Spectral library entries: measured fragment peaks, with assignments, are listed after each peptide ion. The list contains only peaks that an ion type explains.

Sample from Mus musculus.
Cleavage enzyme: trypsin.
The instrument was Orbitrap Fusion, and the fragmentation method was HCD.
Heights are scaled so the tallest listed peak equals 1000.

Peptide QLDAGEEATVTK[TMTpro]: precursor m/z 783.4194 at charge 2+
pico 101.071 intens. 65 <a1>
pico 187.072 intens. 194 <internal-DA>
pico 214.155 intens. 268 <a2>
pico 225.124 intens. 101 <b2-NH3>
pico 242.150 intens. 81 <b2>
pico 305.216 intens. 77 <intact tag>
pico 316.115 intens. 127 <internal-GEE>
pico 339.167 intens. 197 <b3-H2O>
pico 340.152 intens. 279 <b3-NH3>
pico 357.178 intens. 156 <b3>
pico 411.188 intens. 206 <b4-NH3>
pico 451.321 intens. 367 <y1>
pico 468.210 intens. 196 <b5-NH3>
pico 552.370 intens. 1000 <y2>
pico 597.252 intens. 90 <b6-NH3>
pico 651.438 intens. 429 <y3>
pico 752.486 intens. 484 <y4>
pico 774.417 intens. 166 <prec-H2O^2>
pico 805.509 intens. 75 <y5-H2O>
pico 823.522 intens. 409 <y5>
pico 952.566 intens. 241 <y6>
pico 1081.606 intens. 120 <y7>
pico 1138.632 intens. 219 <y8>
pico 1209.665 intens. 91 <y9>
pico 1324.689 intens. 123 <y10>
Confidence: secure